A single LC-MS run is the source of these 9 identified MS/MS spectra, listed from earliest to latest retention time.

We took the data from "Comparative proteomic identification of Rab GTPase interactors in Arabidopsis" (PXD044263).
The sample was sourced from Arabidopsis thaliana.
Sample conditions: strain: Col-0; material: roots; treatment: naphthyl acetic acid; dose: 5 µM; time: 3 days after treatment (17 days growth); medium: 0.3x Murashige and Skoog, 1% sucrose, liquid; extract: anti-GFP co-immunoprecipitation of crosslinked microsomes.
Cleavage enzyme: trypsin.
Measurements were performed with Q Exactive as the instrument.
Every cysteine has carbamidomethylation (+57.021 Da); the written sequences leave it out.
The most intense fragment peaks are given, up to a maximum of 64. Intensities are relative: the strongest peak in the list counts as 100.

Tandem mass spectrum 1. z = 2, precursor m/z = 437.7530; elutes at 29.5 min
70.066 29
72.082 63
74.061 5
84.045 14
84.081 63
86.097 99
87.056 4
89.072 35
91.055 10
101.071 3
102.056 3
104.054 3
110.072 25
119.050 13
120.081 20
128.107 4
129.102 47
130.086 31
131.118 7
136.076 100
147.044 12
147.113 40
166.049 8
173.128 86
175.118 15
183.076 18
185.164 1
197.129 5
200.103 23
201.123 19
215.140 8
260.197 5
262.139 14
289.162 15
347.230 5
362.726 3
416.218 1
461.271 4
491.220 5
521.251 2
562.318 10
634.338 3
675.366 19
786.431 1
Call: AQLTNSLK
How sure: 0.99
Bonds covered: 6 of 7
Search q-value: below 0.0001
Fragment ions: 74.06 (Imm-T), 84.05 (Imm-Q-NH3), 84.08 (Imm-K-NH3), 86.10 (Imm-L/I), 87.06 (Imm-N), 101.07 (Imm-Q), 129.10 (y1-H2O), 130.09 (y1-NH3), 147.11 (y1), 183.08 (b2-NH3), 200.10 (b2), 260.20 (y2), 347.23 (y3), 461.27 (y4), 562.32 (y5), 786.43 (y7-NH3)

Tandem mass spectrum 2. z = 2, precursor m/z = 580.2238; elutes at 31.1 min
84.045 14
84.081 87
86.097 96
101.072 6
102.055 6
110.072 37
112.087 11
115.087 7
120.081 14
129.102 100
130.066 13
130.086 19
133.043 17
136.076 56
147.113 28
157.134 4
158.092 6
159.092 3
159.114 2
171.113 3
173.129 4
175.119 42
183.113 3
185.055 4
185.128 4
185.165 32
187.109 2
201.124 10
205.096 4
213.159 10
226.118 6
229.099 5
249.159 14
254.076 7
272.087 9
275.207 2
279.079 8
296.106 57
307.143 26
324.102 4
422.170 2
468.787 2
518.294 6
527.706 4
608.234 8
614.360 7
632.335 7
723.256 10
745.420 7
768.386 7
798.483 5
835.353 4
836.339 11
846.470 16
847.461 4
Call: CYLDGEDCK
How sure: 0.99
Bonds covered: 6 of 8
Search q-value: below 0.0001
Fragment ions: 84.05 (Imm-E-H2O), 84.08 (Imm-K-NH3), 86.10 (Imm-L/I), 102.06 (Imm-E), 129.10 (y1-H2O), 130.09 (y1-NH3), 133.04 (a1), 136.08 (Imm-Y), 147.11 (y1), 296.11 (a2), 307.14 (y2), 324.10 (b2), 422.17 (y3), 608.23 (y5), 723.26 (y6), 836.34 (y7)

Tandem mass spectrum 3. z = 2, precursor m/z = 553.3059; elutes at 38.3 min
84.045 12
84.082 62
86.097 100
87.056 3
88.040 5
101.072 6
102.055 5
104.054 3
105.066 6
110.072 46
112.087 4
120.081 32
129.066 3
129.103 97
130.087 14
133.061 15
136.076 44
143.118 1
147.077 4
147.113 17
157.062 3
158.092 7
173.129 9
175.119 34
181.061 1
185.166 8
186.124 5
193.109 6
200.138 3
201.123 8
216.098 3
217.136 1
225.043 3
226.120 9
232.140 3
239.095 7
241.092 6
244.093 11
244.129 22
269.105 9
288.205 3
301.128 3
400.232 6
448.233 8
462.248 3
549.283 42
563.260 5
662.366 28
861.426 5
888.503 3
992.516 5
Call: ISDKISVMGR
How sure: 0.99
Bonds covered: 7 of 9
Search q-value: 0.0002
Fragment ions: 84.08 (Imm-K-NH3), 86.10 (Imm-L/I), 88.04 (Imm-D), 104.05 (Imm-M), 112.09 (Imm-R-NH3), 158.09 (y1-NH3), 173.13 (a2), 175.12 (y1), 201.12 (b2), 232.14 (y2), 462.25 (y4), 549.28 (y5), 662.37 (y6), 992.52 (y9)

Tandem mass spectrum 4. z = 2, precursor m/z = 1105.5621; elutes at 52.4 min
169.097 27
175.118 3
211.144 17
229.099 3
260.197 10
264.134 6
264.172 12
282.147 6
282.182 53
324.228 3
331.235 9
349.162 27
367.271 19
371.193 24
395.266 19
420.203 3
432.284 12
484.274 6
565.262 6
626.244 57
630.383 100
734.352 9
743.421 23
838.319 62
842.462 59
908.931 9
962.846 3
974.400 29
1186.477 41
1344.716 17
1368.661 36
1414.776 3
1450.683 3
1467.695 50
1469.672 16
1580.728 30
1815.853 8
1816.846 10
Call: APLIPNHPPDNSDPDPTTAIK
How sure: 0.90
Bonds covered: 9 of 20
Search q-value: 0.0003
Fragment ions: 169.10 (b2), 211.14 (internal PL), 260.20 (y2), 264.17 (b3-H2O), 282.18 (b3), 324.23 (internal PLI), 331.24 (y3), 349.16 (internal PNH), 367.27 (a4), 371.19 (internal PTTA), 395.27 (b4), 432.28 (y4), 484.27 (internal PTTAI), 626.24 (internal PPDNSD), 630.38 (y6), 734.35 (y14++), 743.42 (b7), 842.46 (y8), 1368.66 (b13), 1450.68 (y14-NH3), 1467.70 (y14), 1580.73 (b15), 1815.85 (y17), 1816.85 (y17 isotope)

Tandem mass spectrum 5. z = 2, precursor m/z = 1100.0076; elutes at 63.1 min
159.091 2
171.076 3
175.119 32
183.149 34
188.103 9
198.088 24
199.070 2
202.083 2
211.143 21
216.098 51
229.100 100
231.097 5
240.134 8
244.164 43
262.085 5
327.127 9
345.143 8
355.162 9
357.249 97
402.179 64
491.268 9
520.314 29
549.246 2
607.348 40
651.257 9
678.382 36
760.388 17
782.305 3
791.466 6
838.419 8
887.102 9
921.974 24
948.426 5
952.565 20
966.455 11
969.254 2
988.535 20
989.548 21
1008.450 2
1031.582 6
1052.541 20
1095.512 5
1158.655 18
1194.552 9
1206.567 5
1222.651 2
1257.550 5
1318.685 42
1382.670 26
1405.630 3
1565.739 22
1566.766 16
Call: NTENSDGVCGINM[+15.9949]LASYPIK
How sure: 0.99
Bonds covered: 10 of 19
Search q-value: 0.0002
Fragment ions: 188.10 (a2), 198.09 (b2-H2O), 199.07 (b2-NH3), 216.10 (b2), 327.13 (b3-H2O), 345.14 (b3), 357.25 (y3), 520.31 (y4), 607.35 (y5), 678.38 (y6), 791.47 (y7), 1052.54 (y9), 1158.66 (y11-CH4SO), 1222.65 (y11), 1318.69 (y12-CH4SO), 1382.67 (y12)

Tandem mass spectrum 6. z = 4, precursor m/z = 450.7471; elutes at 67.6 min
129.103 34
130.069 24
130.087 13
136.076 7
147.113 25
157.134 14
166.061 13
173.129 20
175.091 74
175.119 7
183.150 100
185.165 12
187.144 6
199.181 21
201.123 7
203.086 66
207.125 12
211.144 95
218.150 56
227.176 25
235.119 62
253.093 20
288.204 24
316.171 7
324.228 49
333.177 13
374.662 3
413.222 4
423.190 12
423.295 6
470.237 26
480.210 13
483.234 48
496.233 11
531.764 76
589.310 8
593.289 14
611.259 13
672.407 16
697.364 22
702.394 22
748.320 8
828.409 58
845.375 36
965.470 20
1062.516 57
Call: MAIPLLVPHMNLHDAK
How sure: 0.99
Bonds covered: 11 of 15
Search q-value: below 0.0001
Fragment ions: 129.10 (y1-H2O), 130.09 (y1-NH3), 147.11 (y1), 175.09 (a2), 183.15 (internal IP-CO), 199.18 (internal LL-CO), 201.12 (y2-NH3), 203.09 (b2), 207.13 (internal PH-CO), 211.14 (internal IP), 218.15 (y2), 227.18 (internal LL), 235.12 (internal PH), 253.09 (internal HD), 316.17 (b3), 324.23 (internal IPL), 333.18 (y3), 413.22 (b4), 423.30 (internal PLLV), 470.24 (y4), 483.23 (y8++), 496.23 (internal HMNL), 531.76 (y9++), 593.29 (internal PHMNL), 697.36 (y6), 828.41 (y7), 965.47 (y8), 1062.52 (y9)

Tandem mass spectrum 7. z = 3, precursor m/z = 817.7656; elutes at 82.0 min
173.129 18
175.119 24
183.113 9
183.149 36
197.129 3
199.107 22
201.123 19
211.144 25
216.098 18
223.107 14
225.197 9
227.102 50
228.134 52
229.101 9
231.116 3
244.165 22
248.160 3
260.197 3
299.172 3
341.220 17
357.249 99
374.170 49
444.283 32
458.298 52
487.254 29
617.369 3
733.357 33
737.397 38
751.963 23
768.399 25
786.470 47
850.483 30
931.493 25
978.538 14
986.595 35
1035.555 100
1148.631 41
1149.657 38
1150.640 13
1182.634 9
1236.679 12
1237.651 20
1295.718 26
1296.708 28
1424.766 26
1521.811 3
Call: LNLANNQFTGAASYSLSQITPLK
How sure: 0.90
Bonds covered: 10 of 22
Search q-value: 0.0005
Fragment ions: 228.13 (b2), 260.20 (y2), 299.17 (internal NLA), 341.22 (b3), 357.25 (y3), 458.30 (y4), 768.40 (b7), 786.47 (y7), 986.60 (y9), 1149.66 (y10), 1236.68 (y11)

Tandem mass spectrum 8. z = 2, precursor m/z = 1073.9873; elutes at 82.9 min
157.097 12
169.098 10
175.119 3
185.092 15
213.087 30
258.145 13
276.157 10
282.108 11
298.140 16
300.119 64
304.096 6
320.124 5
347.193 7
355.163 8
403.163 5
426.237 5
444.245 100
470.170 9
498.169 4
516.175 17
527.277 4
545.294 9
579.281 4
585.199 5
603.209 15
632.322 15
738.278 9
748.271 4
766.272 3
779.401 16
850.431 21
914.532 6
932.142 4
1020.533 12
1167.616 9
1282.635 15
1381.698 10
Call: SPDMGDYVDFGIAFSTPAEK
How sure: 0.99
Bonds covered: 14 of 19
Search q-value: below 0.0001
Fragment ions: 157.10 (a2), 169.10 (internal PA), 185.09 (b2), 213.09 (internal PD), 258.15 (y2-H2O), 276.16 (y2), 282.11 (b3-H2O), 298.14 (internal PAE), 300.12 (b3), 304.10 (internal DMG), 320.12 (internal DFG), 347.19 (y3), 426.24 (y4-H2O), 444.25 (y4), 470.17 (b5-H2O), 516.18 (internal PDMGD), 545.29 (y5), 585.20 (b6-H2O), 603.21 (b6), 632.32 (y6), 738.28 (a7), 766.27 (b7), 779.40 (y7), 850.43 (y8), 1020.53 (y10), 1167.62 (y11), 1282.64 (y12), 1381.70 (y13)

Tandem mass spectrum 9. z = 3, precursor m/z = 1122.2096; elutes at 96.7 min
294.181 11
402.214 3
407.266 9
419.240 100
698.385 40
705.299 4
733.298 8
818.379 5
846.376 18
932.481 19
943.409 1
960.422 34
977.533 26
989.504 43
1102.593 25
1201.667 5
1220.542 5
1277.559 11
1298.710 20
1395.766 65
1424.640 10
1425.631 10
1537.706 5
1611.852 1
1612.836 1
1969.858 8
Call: GFEFDHLNPYGFLSESEPPVLGPTTVDPFR
How sure: 0.99
Bonds covered: 15 of 29
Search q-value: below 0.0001
Fragment ions: 294.18 (internal PPV), 402.21 (y3-NH3), 407.27 (internal PPVL), 419.24 (y3), 698.39 (y13++), 705.30 (a6), 733.30 (b6), 818.38 (a7), 846.38 (b7), 932.48 (y8), 943.41 (b8-NH3), 960.42 (b8), 989.50 (y9), 1102.59 (y10), 1201.67 (y11), 1220.54 (b10), 1277.56 (b11), 1298.71 (y12), 1395.77 (y13), 1424.64 (b12), 1425.63 (b12 isotope), 1537.71 (b13), 1611.85 (y15), 1969.86 (b17)